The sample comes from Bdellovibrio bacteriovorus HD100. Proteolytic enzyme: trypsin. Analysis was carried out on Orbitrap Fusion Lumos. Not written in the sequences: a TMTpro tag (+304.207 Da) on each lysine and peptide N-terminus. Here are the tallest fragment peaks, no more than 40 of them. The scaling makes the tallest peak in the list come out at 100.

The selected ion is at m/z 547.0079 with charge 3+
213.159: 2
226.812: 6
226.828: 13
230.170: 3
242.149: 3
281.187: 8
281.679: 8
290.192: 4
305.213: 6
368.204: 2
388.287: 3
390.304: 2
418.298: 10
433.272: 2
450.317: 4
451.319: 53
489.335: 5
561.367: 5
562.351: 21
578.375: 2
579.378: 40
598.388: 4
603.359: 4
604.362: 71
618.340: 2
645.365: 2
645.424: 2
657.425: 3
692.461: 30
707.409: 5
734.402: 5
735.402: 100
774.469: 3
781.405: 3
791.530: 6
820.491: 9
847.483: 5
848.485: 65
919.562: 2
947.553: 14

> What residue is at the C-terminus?
It is lysine (K).

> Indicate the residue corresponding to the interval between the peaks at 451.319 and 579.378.
For a gap of 128.059, the match is glutamine (Q), with residue mass 128.059.

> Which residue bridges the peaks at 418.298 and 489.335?
Between the peaks lies a gap of 71.037, matching alanine (A), for which the residue mass is 71.037.

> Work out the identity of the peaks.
{"internal LV": 213.159, "internal LQ": 242.149, "y2-NH3^2": 281.679, "y2^2": 290.192, "intact tag": 305.213, "a1": 390.304, "b1": 418.298, "y1": 451.319, "b2": 489.335, "y2-H2O": 561.367, "y2-NH3": 562.351, "y2": 579.378, "b3": 604.362, "y3": 692.461, "a4": 707.409, "b4": 735.402, "y4": 791.530, "a5": 820.491, "b5": 848.485, "a6": 919.562, "b6": 947.553}

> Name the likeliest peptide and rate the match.
LADMLVLQK, 99%

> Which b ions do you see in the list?
b1, b2, b3, b4, b5 and b6.